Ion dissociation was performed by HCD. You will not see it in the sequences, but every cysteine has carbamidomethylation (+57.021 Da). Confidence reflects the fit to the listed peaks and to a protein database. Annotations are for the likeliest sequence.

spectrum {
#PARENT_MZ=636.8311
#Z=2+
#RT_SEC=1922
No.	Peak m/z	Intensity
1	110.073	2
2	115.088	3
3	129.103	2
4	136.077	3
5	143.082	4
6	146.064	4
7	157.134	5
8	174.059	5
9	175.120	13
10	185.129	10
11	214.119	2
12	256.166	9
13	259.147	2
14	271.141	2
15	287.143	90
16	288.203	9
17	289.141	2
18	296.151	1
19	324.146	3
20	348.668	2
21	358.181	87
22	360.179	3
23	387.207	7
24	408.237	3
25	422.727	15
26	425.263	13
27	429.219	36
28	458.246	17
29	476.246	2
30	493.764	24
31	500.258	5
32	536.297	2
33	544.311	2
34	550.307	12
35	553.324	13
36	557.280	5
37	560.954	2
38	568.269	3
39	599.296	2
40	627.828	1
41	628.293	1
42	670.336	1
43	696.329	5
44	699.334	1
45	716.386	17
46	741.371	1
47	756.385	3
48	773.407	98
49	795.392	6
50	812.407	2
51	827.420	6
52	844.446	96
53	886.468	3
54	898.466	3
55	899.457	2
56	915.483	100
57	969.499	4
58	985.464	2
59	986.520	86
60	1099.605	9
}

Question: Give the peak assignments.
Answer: 175.120: y1 +R | 288.203: y2 +I | 425.263: y3 +H | 553.324: y4 +Q | 716.386: y5 +Y | 773.407: y6 +G | 387.207: y6++ | 844.446: y7 +A | 422.727: y7++ | 915.483: y8 +A | 458.246: y8++ | 986.520: y9 +A | 493.764: y9++ | 1099.605: y10 +I | 550.307: y10++ | 174.059: b1 +(ac)-M | 287.143: b2 +I | 358.181: b3 +A | 429.219: b4 +A | 500.258: b5 +A | 557.280: b6 +G | 985.464: b9 +YQH | 408.237: y3-NH3 | 536.297: y4-NH3 | 756.385: y6-NH3 | 827.420: y7-NH3 | 969.499: y9-NH3 | 146.064: a1 | 259.147: a2 | 627.828: prec-H2O++ | 115.088: int AA-CO | 143.082: int AA | 157.134: int IA-CO | 185.129: int IA | 214.119: int AAA | 256.166: int IAA | 271.141: int AAAG | 110.073: imm(H) | 136.077: imm(Y)

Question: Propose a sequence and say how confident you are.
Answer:
1) (ac)-MIAAAGYQHIR: 99%

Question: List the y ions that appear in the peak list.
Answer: y1, y2, y3, y4, y5, y6, y7, y8, y9 and y10.

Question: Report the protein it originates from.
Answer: Target of rapamycin complex subunit LST8 (MLST8, Q9BVC4), residues 56 to 66.